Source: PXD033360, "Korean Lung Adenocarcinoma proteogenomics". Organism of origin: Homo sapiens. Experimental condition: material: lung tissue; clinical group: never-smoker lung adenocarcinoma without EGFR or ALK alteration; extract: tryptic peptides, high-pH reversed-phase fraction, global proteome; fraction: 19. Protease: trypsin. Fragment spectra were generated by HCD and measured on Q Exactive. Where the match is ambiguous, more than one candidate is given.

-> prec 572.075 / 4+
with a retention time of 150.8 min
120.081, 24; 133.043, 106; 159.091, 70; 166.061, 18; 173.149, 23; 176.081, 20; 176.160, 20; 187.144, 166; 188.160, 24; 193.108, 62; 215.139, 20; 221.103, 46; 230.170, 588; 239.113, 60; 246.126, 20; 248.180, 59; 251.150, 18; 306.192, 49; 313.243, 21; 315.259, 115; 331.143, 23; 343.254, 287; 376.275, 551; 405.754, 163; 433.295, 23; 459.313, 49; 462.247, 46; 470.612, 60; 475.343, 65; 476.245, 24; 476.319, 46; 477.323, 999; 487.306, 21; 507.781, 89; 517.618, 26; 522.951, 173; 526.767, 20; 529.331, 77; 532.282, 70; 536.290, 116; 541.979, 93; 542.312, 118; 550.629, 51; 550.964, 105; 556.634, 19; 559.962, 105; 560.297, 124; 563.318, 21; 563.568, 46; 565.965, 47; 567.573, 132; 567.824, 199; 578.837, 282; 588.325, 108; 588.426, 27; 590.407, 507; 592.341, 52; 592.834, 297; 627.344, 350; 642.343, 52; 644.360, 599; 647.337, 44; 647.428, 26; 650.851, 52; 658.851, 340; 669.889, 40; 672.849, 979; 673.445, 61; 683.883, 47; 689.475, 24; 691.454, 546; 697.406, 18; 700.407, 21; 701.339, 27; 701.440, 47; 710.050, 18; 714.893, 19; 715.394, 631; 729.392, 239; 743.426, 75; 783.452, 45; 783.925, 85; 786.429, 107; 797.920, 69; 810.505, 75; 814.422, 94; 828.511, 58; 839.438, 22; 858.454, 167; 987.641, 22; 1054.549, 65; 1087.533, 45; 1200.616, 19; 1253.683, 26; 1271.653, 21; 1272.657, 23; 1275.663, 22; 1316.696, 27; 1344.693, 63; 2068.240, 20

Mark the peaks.
133.043 is C(cam) immonium, 159.091 is W immonium, 187.144 is internal TL-CO, 215.139 is internal TL, 221.103 is internal HT-H2O, 230.170 is cleaved tag, 239.113 is internal HT, 251.150 is internal IH, 315.259 is a1, 331.143 is internal GIC[+57.0215], 343.254 is b1, 376.275 is y1, 405.754 is y5-H2O^2, 459.313 is y2-H2O, 477.323 is y2, 507.781 is b6^2, 529.331 is b2, 532.282 is b11^3, 536.290 is b7^2, 542.312 is y7-H2O^2, 565.965 is b12^3, 567.573 is parent-H2O^4, 567.824 is parent-NH3^4, 590.407 is y3, 592.834 is b8^2, 644.360 is b3, 672.849 is b9^2, 673.445 is y4-H2O, 691.454 is y4, 729.392 is b10^2, 743.426 is b4, 797.920 is b11^2, 810.505 is y5-H2O, 828.511 is y5, 839.438 is b12-H2O^2, 858.454 is b5, 1054.549 is b7-NH3, 1316.696 is a9, 1344.693 is b9

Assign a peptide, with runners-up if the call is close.
[+229.1629]-LWDVDRGIC[+57.0215]IHTLTK[+229.1629] (confidence 0.99)